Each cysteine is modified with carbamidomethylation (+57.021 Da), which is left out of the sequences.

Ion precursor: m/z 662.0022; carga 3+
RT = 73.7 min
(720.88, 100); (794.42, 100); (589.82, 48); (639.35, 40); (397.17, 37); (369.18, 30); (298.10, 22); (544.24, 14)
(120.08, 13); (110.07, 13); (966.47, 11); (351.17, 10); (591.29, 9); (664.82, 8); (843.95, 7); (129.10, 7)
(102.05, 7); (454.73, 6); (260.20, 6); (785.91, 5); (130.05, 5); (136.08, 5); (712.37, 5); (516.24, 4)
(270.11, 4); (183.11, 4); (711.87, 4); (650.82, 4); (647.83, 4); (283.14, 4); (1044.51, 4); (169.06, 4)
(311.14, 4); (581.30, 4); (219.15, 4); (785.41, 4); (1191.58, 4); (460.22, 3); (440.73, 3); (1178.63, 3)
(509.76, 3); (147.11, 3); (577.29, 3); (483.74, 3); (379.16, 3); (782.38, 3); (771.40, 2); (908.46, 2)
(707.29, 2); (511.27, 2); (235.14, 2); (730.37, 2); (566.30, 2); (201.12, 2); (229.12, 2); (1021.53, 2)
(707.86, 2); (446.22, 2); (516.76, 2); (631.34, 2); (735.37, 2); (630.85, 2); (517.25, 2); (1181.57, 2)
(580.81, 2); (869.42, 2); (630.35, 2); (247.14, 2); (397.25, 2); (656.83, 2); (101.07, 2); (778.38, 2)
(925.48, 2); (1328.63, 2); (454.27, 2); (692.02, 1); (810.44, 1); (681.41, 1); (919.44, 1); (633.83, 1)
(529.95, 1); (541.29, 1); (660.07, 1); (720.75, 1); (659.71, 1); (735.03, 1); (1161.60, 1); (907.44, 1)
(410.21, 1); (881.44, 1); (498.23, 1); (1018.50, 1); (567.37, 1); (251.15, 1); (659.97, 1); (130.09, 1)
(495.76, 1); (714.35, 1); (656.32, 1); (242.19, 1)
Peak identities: 147.11: y1 +K, 260.20: y2 +L, 567.37: y5 +LGH, 681.41: y6 +N, 810.44: y7 +E, 925.48: y8 +D, 541.29: y9^2 +R, 1178.63: y10 +P, 589.82: y10^2, 639.35: y11^2 +V, 720.88: y12^2 +Y, 794.42: y13^2 +F, 843.95: y14^2 +V, 169.06: b2 +[Gln->pyro-Glu]-QG, 298.10: b3 +E, 397.17: b4 +V, 544.24: b5 +F, 919.44: b16^2, 129.10: y1-H2O, 130.09: y1-NH3, 242.19: y2-H2O, 1161.60: y10-NH3, 580.81: y10-H2O^2, 581.30: y10-NH3^2, 630.35: y11-H2O^2, 711.87: y12-H2O^2, 712.37: y12-NH3^2, 785.41: y13-H2O^2, 785.91: y13-NH3^2, 379.16: b4-H2O, 270.11: a3, 369.18: a4, 516.24: a5, 656.32: parent-NH3^3, 201.12: int. EV-CO, 219.15: int. VF-CO, 229.12: int. EV, 247.14: int. VF, 251.15: int. HL, 283.14: int. FY-CO, 311.14: int. FY, 410.21: int. VFY, 101.07: Imm-Q, 102.05: Imm-E, 110.07: Imm-H, 120.08: Imm-F, 136.08: Imm-Y, 630.85: y11-H2O^2 iso1
Proposed sequence: [Gln->pyro-Glu]-QGEVFYVPRDENLGHLK
Match confidence: 99%
PTMs: cyclisation to pyroglutamate on the N-terminus; Molecular formula: C90H134N24O27; Calculated mass: 1982.9850 Da; Bond coverage: 13 of 16; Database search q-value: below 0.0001; Observed mass: 1982.985 Da; Stretches of unproven order: Q1-G2, L13-H15

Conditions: Sample details: material: tempeh; extract: SDS lysate, S-Trap tryptic peptides. The digest was prepared with trypsin. For these measurements the instrument was Orbitrap Exploris 480 and fragmentation was done by HCD.